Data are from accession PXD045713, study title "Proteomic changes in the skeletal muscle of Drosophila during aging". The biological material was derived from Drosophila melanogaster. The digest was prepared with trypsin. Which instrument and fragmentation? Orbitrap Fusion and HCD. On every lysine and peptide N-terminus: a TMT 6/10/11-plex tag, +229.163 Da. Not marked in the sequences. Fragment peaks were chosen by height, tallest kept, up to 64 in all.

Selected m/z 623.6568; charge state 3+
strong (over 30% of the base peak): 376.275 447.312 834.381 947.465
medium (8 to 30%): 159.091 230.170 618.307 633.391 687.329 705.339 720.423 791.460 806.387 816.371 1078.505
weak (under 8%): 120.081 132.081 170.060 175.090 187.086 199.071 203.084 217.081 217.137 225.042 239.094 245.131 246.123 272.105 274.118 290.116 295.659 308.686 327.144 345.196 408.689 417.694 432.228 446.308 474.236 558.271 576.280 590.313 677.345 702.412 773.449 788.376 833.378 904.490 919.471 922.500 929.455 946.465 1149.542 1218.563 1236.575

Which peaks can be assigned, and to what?
y1 376.275; y2 447.312; y3 633.391; y4 720.423; y5 791.460; y6 922.500; b1 345.196; b2 432.228; b3 618.307; b4 705.339; b5 834.381; b6 947.465; b7 1078.505; b8 1149.542; b9 1236.575; y3-NH3++ 308.686; y4-H2O 702.412; y5-H2O 773.449; y6-H2O 904.490; b4-H2O 687.329; b5-H2O 816.371; b6-H2O 929.455; b9-H2O 1218.563; a3 590.313; a4 677.345; a5 806.387; a6 919.471; int MA-CO 175.090; int SE-H2O 199.071; int MA 203.084; int SE 217.081; int IM-CO 217.137; int IM 245.131; int SW-CO 246.123; int MAS-H2O 272.105; int SW 274.118; int MAS 290.116; immonium W 159.091; intact tag 230.170

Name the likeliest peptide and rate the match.
DSWSEIMASWAK
Conf.: 99%